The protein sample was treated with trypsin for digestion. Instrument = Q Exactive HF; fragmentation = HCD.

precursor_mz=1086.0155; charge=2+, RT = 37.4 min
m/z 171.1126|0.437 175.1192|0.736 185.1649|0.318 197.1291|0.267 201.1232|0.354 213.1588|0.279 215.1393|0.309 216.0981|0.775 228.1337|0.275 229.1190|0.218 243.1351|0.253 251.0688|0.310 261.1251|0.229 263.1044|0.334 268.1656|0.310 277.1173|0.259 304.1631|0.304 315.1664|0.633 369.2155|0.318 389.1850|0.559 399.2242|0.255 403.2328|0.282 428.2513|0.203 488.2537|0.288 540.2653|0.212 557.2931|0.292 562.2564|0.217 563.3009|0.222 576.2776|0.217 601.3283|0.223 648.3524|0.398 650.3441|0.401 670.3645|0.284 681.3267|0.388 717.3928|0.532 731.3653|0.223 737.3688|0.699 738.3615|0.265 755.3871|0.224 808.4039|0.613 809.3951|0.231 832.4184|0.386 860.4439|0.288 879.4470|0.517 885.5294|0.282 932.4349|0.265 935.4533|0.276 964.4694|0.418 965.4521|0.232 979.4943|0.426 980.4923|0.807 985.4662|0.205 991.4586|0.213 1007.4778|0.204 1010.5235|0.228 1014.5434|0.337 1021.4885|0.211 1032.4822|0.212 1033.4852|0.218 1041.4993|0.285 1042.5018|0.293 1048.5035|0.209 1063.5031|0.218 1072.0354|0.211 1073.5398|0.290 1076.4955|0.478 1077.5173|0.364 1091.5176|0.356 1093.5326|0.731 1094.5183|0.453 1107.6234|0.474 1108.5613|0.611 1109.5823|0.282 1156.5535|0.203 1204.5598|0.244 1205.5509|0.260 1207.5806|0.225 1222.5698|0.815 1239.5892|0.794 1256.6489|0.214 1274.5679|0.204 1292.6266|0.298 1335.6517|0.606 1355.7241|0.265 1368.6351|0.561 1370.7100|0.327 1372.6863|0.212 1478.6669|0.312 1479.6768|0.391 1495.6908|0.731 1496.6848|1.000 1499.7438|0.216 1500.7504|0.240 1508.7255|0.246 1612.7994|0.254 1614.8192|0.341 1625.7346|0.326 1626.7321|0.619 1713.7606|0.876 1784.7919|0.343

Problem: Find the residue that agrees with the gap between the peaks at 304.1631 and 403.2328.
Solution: The two peaks differ by 99.0697; this matches valine (V), residue mass 99.0684.

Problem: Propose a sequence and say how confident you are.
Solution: ATLTASMC(+57.02)LENFDSQVVER [0.90]

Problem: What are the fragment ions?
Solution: 175.1192 = y(1) +R; 304.1631 = y(2) +E; 403.2328 = y(3) +V; 717.3928 = y(6) +SQV; 832.4184 = y(7) +D; 979.4943 = y(8) +F; 1093.5326 = y(9) +N; 1222.5698 = y(10) +E; 1335.6517 = y(11) +L; 1495.6908 = y(12) +C(+57.02); 1626.7321 = y(13) +M; 1713.7606 = y(14) +S; 1784.7919 = y(15) +A; 1076.4955 = y(9)-NH3; 1204.5598 = y(10)-H2O; 1205.5509 = y(10)-NH3; 1478.6669 = y(12)-NH3; 991.4586 = y(17)-NH3++; 1041.4993 = y(18)-H2O++; 268.1656 = b(3)-H2O; 369.2155 = b(4)-H2O; 315.1664 = int SQV; 1479.6768 = y(12)-NH3 iso1; 1496.6848 = y(12) iso1

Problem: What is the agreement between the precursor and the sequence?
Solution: Compared with the calculated m/z (1086.0090), the error amounts to +6.0 ppm.

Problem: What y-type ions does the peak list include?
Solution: y1, y2, y3, y6, y7, y8, y9, y10, y11, y12, y13, y14 and y15.